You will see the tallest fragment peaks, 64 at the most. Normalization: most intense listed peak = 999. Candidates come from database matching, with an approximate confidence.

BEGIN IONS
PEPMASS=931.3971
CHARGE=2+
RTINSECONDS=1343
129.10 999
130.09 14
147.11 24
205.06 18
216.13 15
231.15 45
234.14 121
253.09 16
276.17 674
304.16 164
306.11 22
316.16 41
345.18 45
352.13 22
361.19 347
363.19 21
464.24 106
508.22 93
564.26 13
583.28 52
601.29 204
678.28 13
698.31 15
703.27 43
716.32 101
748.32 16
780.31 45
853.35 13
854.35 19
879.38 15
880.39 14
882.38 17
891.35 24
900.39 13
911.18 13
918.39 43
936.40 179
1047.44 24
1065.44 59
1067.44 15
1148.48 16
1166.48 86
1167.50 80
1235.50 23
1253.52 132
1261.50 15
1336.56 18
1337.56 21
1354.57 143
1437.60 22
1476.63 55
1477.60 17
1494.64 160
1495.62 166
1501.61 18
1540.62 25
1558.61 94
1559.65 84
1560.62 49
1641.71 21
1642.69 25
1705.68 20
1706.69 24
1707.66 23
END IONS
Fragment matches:
147.11  y1
234.14  y2
363.19  y3
464.24  y4
601.29  y5
716.32  y6
879.38  y7
936.40  y8
1065.44  y9
1166.48  y10
1253.52  y11
1354.57  y12
1501.61  y13
1558.61  y14
1705.68  y15
853.35  y15^2
304.16  b2
361.19  b3
508.22  b4
1261.50  b11
130.09  y1-NH3
216.13  y2-H2O
345.18  y3-H2O
583.28  y5-H2O
698.31  y6-H2O
918.39  y8-H2O
1047.44  y9-H2O
1148.48  y10-H2O
1235.50  y11-H2O
1336.56  y12-H2O
1337.56  y12-NH3
1494.64  y14-CH4SO
1540.62  y14-H2O
678.28  b6-H2O
129.10  a1
276.17  a2
205.06  int GM(ox)
253.09  int DH
306.11  int GM(ox)T
352.13  int FGM(ox)
1706.69  y15+i
First choice: (cam)-VFGM(ox)TSTEGYDHTESK
Conf.: 85%
Molecular formula: C78H116N20O31S
Precursor mass error: -2.1 ppm
Matched intensity: 83%
Backbone bonds with an ion: 15 of 15
Protein's organism: Phaeodactylum tricornutum
Stretches of unproven order: none

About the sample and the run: The sample under study is from Phaeodactylum tricornutum. Sample conditions: material: cells. enzyme=trypsin. The instrument was Q Exactive Plus.